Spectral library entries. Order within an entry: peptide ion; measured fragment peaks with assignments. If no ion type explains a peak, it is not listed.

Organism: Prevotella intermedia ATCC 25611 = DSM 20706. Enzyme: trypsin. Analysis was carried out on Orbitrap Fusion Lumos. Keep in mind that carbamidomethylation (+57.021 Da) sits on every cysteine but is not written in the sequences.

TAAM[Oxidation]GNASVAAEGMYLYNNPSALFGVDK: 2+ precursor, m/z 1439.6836
<pre>
120.081 8 immonium F
129.102 9 y1-18
147.113 16 y1
173.092 8 b2
244.130 12 b3
262.140 13 y2
319.108 10 internal-M[Oxidation]GN
390.145 9 internal-AM[Oxidation]GN
418.229 26 y4
545.203 10 b6-17
565.299 40 y5
569.270 11 b7-64
633.268 14 b7
678.383 27 y6
749.419 18 y7
933.505 100 y9
1047.538 23 y10
1161.590 28 y11
1324.652 35 y12
1437.732 25 y13
1600.802 18 y14
1788.869 18 y16
1988.934 11 y18
</pre>
Est. probability: 0.90